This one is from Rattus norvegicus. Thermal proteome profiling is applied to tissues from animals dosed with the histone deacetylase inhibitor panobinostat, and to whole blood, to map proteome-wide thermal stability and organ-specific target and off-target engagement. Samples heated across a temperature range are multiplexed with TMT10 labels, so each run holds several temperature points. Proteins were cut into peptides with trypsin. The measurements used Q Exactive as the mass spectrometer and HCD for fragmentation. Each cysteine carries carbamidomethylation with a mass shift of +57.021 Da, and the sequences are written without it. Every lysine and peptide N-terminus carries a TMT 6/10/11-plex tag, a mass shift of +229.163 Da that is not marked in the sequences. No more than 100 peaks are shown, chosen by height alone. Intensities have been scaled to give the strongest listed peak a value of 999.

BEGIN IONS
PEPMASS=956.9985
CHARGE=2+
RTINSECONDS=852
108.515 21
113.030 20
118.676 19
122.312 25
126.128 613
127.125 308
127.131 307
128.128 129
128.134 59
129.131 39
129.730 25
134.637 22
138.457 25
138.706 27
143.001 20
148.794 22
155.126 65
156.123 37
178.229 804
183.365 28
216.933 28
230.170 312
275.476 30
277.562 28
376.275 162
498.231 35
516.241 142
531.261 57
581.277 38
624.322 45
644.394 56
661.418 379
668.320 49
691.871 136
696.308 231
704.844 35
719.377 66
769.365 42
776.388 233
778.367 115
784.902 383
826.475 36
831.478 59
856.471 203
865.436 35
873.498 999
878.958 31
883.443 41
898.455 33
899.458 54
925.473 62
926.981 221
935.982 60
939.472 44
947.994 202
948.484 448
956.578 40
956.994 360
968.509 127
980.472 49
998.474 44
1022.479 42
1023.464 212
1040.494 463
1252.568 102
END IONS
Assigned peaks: y1+ at 376.275; y3+ at 661.418; y5+ at 873.498; y9++ at 691.871; y11++ at 784.902; b3+ at 531.261; b4+ at 668.320; b5+ at 769.365; b6+ at 925.473; b7+ at 1040.494; b9+ at 1252.568; b10++ at 704.844; y3-NH3+ at 644.394; y5-NH3+ at 856.471; y11-NH3++ at 776.388; b7-H2O+ at 1022.479; b7-NH3+ at 1023.464; parent-H2O++ at 947.994; parent-NH3++ at 948.484; parent++ at 956.994; int(PDRE) at 498.231; intact tag at 230.170; tag reporter at 126.128; tag reporter at 127.125; tag reporter at 127.131; tag reporter at 128.128; tag reporter at 128.134; tag reporter at 129.131
Rank 1: N(deam)GEHTRDPDREK, very likely
PTMs: deamidation on N1
Molecular formula: C73[13C]8H131N23[15N]2O28
Calculated mass: 1911.9804 Da
Precursor error: +1.0 ppm
Explained intensity: 70%
Backbone bonds with an ion: 9 of 11
Residues the ladder does not order: G2-E3, P8-D9